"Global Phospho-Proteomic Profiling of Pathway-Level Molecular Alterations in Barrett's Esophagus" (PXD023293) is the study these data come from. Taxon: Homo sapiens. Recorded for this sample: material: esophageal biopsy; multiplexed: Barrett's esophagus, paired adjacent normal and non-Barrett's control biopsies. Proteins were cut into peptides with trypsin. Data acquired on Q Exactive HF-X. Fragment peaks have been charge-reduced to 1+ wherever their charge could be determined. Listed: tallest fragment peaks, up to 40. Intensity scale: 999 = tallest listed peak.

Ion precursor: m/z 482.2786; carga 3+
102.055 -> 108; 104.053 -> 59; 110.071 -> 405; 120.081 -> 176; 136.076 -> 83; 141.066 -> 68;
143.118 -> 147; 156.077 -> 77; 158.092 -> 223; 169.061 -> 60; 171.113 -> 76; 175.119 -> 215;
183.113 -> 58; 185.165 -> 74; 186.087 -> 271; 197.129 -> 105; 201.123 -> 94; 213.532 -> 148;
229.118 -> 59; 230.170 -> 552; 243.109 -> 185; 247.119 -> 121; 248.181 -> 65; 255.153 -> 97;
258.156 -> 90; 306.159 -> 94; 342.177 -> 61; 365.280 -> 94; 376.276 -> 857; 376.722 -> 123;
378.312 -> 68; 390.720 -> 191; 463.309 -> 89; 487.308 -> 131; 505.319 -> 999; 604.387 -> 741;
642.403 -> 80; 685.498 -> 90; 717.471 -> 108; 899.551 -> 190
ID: NAGVEGSLIVEK[+229.1629] (prob. 99%)
Precursor error: +0.3 ppm
Matched intensity: 60%
Backbone bonds with an ion: 7 of 11
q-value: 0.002
Organism: Homo sapiens
Order taken from the database: N1-A2, E5-L8
Annotated peaks: 505.319 y2; 376.276 y1; 604.387 y3; 230.170 cleaved tag; 186.087 b2; 158.092 a2; 243.109 b3; 487.308 y2-H2O; 102.055 imm E; 717.471 y4; 201.123 SL internal; 342.177 b4; 169.061 b2-NH3; 229.118 VE internal; 183.113 SL-H2O internal